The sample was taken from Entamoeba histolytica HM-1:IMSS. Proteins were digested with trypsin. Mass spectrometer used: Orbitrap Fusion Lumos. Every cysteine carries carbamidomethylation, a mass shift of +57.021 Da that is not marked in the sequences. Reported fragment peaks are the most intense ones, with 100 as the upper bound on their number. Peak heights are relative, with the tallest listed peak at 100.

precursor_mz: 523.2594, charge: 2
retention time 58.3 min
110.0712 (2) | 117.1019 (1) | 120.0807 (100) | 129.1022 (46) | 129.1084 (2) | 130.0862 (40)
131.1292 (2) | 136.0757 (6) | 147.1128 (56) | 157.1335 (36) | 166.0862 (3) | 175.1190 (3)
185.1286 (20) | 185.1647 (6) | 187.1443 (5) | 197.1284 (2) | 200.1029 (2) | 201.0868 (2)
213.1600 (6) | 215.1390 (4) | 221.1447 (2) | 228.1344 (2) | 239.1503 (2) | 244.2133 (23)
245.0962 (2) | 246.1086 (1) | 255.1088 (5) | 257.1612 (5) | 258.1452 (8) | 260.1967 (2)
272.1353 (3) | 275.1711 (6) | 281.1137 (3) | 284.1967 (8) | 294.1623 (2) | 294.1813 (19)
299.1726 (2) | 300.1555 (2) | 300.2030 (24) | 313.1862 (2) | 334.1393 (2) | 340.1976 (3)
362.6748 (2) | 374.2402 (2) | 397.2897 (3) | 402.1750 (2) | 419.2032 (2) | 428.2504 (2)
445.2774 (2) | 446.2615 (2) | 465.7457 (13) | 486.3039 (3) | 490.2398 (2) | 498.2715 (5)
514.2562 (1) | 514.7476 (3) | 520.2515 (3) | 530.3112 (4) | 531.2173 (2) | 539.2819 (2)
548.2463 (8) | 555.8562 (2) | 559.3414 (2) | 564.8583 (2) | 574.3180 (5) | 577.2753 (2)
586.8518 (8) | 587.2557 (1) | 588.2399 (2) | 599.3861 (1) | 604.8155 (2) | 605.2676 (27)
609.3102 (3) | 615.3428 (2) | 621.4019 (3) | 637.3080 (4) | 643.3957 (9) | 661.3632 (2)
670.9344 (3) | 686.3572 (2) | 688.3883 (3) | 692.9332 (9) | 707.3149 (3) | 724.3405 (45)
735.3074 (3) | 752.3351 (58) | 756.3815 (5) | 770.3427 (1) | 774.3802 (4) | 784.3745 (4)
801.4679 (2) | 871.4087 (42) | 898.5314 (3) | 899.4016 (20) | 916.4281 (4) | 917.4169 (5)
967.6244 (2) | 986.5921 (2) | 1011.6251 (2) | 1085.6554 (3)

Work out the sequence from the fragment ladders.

Precursor: m/z 523.2594; charge: 2+; neutral mass: 1044.504 Da.

y series, reading in from the C-terminus, initial value water plus a proton (19.018):
y1 147.1128: +128.0950 = K
y2 294.1813: +147.0685 = F
y4 498.2715: +204.0902 = a gap that fits F + G (order open)
y6 774.3802: +276.1087 = a gap that fits E + F (order open)
Mass difference, last y ion to MH+: 271.13 = a gap that fits D + R (order open)

From the N-terminus, the b series, with one proton (1.007) as its origin:
b2 272.1353: +271.1280 = a gap that fits D + R (order open)
b3 419.2032: +147.0679 = F
b4 548.2463: +129.0431 = E
b5 605.2676: +57.0213 = G
b6 752.3351: +147.0675 = F
b7 899.4016: +147.0665 = F
Gap between the last b ion and the whole peptide (MH+, less water): 128.10 = K

Putting the steps together: (271.1280 Da)FEGFFK. This is not a full sequence.

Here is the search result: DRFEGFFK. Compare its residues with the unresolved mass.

271.1280: DR, 271.128 by calculation
The peptide's calculated mass is 1044.503 Da.

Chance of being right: 99%
Annotation:
| m/z | ion |
|---|---|
| 120.0807 | immonium F |
| 129.1022 | y1-H2O |
| 130.0862 | y1-NH3 |
| 147.1128 | y1 |
| 255.1088 | b2-NH3 |
| 272.1353 | b2 |
| 294.1813 | y2 |
| 334.1393 | FEG internal |
| 402.1750 | b3-NH3 |
| 419.2032 | b3 |
| 465.7457 | y7²⁺ |
| 490.2398 | RFEG internal |
| 498.2715 | y4 |
| 514.2562 | prec-H2O²⁺ |
| 514.7476 | prec-NH3²⁺ |
| 520.2515 | a4 |
| 531.2173 | b4-NH3 |
| 548.2463 | b4 |
| 577.2753 | a5 |
| 587.2557 | b5-H2O |
| 588.2399 | b5-NH3 |
| 605.2676 | b5 |
| 724.3405 | a6 |
| 735.3074 | b6-NH3 |
| 752.3351 | b6 |
| 774.3802 | y6 |
| 871.4087 | a7 |
| 899.4016 | b7 |